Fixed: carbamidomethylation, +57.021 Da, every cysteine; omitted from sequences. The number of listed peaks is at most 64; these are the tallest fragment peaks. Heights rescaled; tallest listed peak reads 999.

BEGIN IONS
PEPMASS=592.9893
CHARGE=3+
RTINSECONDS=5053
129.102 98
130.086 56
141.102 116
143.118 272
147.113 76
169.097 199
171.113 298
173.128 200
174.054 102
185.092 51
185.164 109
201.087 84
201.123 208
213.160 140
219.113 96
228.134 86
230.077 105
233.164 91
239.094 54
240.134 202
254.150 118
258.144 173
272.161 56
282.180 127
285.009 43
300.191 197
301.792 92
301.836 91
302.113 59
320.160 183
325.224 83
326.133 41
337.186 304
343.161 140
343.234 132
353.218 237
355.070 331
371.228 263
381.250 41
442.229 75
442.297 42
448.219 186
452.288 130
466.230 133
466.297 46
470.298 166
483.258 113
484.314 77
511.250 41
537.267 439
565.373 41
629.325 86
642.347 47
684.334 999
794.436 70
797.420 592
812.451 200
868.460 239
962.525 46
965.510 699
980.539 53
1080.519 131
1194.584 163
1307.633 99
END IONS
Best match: VASIVLNDPALFAEW[Trp->Kynurenin]K
Conf.: 0.90
PTMs: oxidation to kynurenine on W15
Molecular formula: C83H129N19O24
Monoisotopic mass: 1775.9458 Da
Share of listed intensity explained: 84%
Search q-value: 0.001
Source protein: Aspartate aminotransferase (SMACR_01203, A0A8S8ZXZ0)
Residues: 374-389
Organism: Sordaria macrospora
Identified fragments:
| m/z | ion |
|---|---|
| 129.102 | y1-H2O |
| 130.086 | y1-NH3 |
| 143.118 | a2 |
| 147.113 | y1 |
| 169.097 | y2(2+) |
| 171.113 | b2 |
| 173.128 | SI-CO internal |
| 185.164 | IV-CO internal |
| 201.087 | AE internal |
| 201.123 | SI internal |
| 213.160 | IV internal |
| 219.113 | FA internal |
| 228.134 | LN internal |
| 230.077 | ND internal |
| 240.134 | b3-H2O |
| 254.150 | ASI-H2O internal |
| 258.144 | b3 |
| 272.161 | ASI internal |
| 282.180 | PAL internal |
| 300.191 | SIV internal |
| 320.160 | y2-NH3 |
| 337.186 | y2 |
| 343.161 | LND internal |
| 343.234 | a4 |
| 353.218 | b4-H2O |
| 371.228 | b4 |
| 442.229 | VLND internal |
| 448.219 | y3-H2O |
| 452.288 | b5-H2O |
| 466.230 | y3 |
| 470.298 | b5 |
| 483.258 | y8(2+) |
| 537.267 | y4 |
| 565.373 | b6-H2O |
| 629.325 | PALFAE internal |
| 684.334 | y5 |
| 794.436 | b8-H2O |
| 797.420 | y6 |
| 812.451 | b8 |
| 868.460 | y7 |
| 962.525 | b10-H2O |
| 965.510 | y8 |
| 980.539 | b10 |
| 1194.584 | y10 |

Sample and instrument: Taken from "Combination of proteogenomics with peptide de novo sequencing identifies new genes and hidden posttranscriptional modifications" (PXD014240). Sample source (organism): Sordaria macrospora. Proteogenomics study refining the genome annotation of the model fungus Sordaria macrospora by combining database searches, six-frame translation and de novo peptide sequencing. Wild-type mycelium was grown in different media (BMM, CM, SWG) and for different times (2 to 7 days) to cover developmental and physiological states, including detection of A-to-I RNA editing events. Experimental condition: strain: R19027 (wild type); genotype: wild type; genome: PRJNA391581; material: mycelium; time: 7 days; medium: BMM liquid medium; method: trypsin digestion, pH 8. Proteolysis: trypsin.